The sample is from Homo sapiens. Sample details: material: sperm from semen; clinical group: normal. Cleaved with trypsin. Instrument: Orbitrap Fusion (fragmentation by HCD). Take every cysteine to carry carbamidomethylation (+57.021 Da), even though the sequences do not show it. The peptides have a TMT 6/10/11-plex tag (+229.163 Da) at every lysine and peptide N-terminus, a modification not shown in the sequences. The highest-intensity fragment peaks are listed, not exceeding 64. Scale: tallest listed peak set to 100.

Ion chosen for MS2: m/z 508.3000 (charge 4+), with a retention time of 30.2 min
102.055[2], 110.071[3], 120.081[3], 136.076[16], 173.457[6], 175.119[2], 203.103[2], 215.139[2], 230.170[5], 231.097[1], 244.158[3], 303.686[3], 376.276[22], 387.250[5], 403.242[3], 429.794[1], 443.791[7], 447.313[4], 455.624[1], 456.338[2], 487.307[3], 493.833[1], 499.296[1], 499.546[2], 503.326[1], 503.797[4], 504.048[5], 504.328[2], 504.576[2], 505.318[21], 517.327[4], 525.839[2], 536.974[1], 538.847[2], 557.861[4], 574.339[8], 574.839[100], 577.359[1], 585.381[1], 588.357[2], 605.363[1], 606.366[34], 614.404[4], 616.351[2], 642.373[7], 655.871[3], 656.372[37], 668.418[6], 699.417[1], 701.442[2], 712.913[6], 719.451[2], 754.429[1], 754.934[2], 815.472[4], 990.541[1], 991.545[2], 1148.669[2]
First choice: KGELFDYLTEK (confidence 0.99)
Formula: C86[13C]12H155N16[15N]3O26
Calculated mass: 2029.1704 Da
Precursor mass error: +0.2 ppm
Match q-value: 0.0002
Taxon: Homo sapiens
Neutral mass: 2029.171 Da
What each peak is: y1 376.276, y2 505.318, y3 606.366, y3++ 303.686, y4 719.451, b3++ 387.250, b4++ 443.791, b5++ 517.327, b6 1148.669, b6++ 574.839, b7++ 656.372, b8++ 712.913, y2-H2O 487.307, y2-H2O++ 244.158, y3-H2O 588.357, y4-H2O 701.442, b9-H2O++ 754.429, precursor-H2O++++ 503.797, precursor-NH3++++ 504.048, TE-CO internal 203.103, LT internal 215.139, TE internal 231.097, imm. E 102.055, imm. F 120.081, imm. Y 136.076, tag ion 230.170, b9-H2O++ iso1 754.934